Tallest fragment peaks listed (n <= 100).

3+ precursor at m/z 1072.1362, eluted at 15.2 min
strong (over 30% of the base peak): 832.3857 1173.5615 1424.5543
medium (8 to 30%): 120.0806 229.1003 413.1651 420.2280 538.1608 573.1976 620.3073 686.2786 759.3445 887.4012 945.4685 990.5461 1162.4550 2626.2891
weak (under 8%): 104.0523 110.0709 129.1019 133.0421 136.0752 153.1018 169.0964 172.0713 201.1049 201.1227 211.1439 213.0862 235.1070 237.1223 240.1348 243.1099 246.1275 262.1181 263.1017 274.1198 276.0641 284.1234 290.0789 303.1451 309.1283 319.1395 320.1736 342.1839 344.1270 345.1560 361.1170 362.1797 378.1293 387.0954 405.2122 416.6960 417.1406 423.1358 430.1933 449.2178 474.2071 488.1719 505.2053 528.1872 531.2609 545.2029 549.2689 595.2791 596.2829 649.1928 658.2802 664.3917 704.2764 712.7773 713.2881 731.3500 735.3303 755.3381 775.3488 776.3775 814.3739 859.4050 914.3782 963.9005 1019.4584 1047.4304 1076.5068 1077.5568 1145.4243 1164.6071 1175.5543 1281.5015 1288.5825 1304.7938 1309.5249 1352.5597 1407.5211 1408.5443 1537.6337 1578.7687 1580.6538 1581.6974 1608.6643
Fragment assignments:
m/z 420.2280: y3
m/z 549.2689: y4
m/z 620.3073: y5
m/z 735.3303: y6
m/z 832.3857: y7
m/z 416.6960: y7++
m/z 945.4685: y8
m/z 1076.5068: y9
m/z 1173.5615: y10
m/z 1288.5825: y11
m/z 775.3488: y13++
m/z 320.1736: b2
m/z 449.2178: b3
m/z 596.2829: b4
m/z 759.3445: b5
m/z 887.4012: b6
m/z 1047.4304: b7
m/z 1162.4550: b8
m/z 1309.5249: b9
m/z 1424.5543: b10
m/z 712.7773: b10++
m/z 1537.6337: b11
m/z 1608.6643: b12
m/z 963.9005: b15++
m/z 129.1019: y1-H2O
m/z 531.2609: y4-H2O
m/z 814.3739: y7-H2O
m/z 303.1451: b2-NH3
m/z 1145.4243: b8-NH3
m/z 1407.5211: b10-NH3
m/z 704.2764: b10-NH3++
m/z 731.3500: a5
m/z 859.4050: a6
m/z 172.0713: int(GN)
m/z 201.1049: int(PM-CO)
m/z 211.1439: int(IP)
m/z 213.0862: int(DP)
m/z 229.1003: int(PM)
m/z 235.1070: int(DF-CO)
m/z 243.1099: int(AGN)
m/z 246.1275: int(C(+57.02)L-CO)
m/z 262.1181: int(NF)
m/z 263.1017: int(DF)
m/z 274.1198: int(C(+57.02)L)
m/z 276.0641: int(C(+57.02)D)
m/z 284.1234: int(PDA)
m/z 290.0789: int(EC(+57.02))
m/z 319.1395: int(GNF)
m/z 342.1839: int(PMI)
m/z 344.1270: int(DPM)
m/z 361.1170: int(AEC(+57.02))
m/z 378.1293: int(DFD)
m/z 413.1651: int(PDAE)
m/z 538.1608: int(C(+57.02)DFD)
m/z 573.1976: int(PDAEC(+57.02))
m/z 686.2786: int(PDAEC(+57.02)L)
m/z 104.0523: Imm-M
m/z 120.0806: Imm-F
m/z 133.0421: Imm-C(cam)
m/z 136.0752: Imm-Y
Putative peptide: YREFYQC(+57.02)DFDIAGNFDPMIPDAEC(+57.02)LK, probability 99%
Calculated mass: 3213.3882 Da | Mass error: -0.4 ppm | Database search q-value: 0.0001 | Neutral mass: 3213.387 Da | Stretches of unproven order: Y1-R2, N14-F15, C24-K26

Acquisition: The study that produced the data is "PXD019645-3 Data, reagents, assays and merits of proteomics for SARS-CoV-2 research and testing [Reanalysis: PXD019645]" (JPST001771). Sample details: material: cells. Proteins were digested with trypsin. Tandem mass spectra were obtained on Orbitrap Fusion Lumos.